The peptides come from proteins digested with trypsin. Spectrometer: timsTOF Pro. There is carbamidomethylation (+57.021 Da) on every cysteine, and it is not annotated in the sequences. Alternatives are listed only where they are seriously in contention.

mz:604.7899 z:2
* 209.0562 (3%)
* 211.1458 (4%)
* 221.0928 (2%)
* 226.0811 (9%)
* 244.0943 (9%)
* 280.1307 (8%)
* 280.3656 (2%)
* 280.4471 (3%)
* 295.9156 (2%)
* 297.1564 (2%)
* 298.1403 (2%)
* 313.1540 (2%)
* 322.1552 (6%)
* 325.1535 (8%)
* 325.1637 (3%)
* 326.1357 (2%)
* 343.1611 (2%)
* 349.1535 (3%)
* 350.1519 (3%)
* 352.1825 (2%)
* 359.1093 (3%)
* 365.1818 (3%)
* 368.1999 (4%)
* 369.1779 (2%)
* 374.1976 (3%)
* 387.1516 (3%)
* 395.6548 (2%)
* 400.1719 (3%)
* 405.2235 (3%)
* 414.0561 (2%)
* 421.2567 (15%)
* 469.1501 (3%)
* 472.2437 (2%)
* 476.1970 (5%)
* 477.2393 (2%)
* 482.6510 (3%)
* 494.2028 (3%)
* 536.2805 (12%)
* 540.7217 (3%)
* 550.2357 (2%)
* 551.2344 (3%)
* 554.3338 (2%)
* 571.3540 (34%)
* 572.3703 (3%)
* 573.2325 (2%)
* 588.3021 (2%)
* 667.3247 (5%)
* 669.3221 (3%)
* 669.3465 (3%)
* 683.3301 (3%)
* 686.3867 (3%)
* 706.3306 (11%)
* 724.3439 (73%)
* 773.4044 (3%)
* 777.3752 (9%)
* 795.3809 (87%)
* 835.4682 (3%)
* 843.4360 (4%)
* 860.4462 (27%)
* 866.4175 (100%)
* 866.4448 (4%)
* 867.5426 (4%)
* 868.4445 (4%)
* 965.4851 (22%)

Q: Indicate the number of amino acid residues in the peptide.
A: 11 residues in total.

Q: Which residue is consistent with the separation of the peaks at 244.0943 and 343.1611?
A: Peak-to-peak difference 99.0668; matches valine (V), residue mass 99.0684.

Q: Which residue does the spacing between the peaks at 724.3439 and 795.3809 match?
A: A difference of 71.0370 is observed; it matches alanine (A), residue mass 71.0371.

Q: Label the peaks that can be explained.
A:
226.0811: b2-18
244.0943: b2
325.1535: b3-18
325.1637: y5-18^2
326.1357: b3-17
343.1611: b3
421.2567: y3
536.2805: y4
667.3247: y5
706.3306: y6-18
724.3439: y6
777.3752: y7-18
795.3809: y7
866.4175: y8
965.4851: y9

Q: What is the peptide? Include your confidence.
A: ENVAAGMDFVR
P(correct): 0.99